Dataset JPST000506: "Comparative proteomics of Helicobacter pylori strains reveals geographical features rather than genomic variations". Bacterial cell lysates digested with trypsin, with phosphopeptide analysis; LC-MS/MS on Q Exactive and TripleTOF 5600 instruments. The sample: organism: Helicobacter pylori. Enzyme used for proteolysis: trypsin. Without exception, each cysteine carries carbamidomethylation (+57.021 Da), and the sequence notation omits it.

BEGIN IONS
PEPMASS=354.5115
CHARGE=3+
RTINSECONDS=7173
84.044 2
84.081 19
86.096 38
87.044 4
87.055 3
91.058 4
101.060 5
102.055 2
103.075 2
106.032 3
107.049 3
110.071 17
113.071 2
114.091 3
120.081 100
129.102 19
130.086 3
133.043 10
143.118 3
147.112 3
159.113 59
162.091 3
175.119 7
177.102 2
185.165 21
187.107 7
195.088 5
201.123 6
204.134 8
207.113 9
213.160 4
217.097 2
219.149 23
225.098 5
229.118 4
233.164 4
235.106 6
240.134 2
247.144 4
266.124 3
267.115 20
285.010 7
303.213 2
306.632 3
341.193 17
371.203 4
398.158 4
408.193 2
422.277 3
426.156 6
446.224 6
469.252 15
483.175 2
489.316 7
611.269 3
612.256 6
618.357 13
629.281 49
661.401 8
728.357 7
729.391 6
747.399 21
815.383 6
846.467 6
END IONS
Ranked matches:
1. VFSVCGAHGK [99%]
Modifications: only the fixed ones | Elemental formula: C46H72N14O13S | Explained intensity: 54% | Bonds covered: 7 of 9 | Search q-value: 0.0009 | From protein: UDP-N-acetylmuramate--L-alanine ligase (murC, O25340) | Residues: 116-125 | Observed mass: 1060.513 Da
Peak labels:
84.081 imm. K-NH3
110.071 imm. H
120.081 imm. F
129.102 y1-H2O
130.086 y1-NH3
133.043 imm. C(cam)
147.112 y1
187.107 y2-NH3
195.088 internal-HG
204.134 y2
207.113 internal-FS-CO
217.097 internal-FS-H2O
219.149 a2
235.106 internal-FS
247.144 b2
266.124 internal-GAH
306.632 y6-NH3(2+)
341.193 y3
408.193 y8(2+)
426.156 internal-CGAH
469.252 y5
612.256 y6-NH3
629.281 y6
728.357 y7
815.383 y8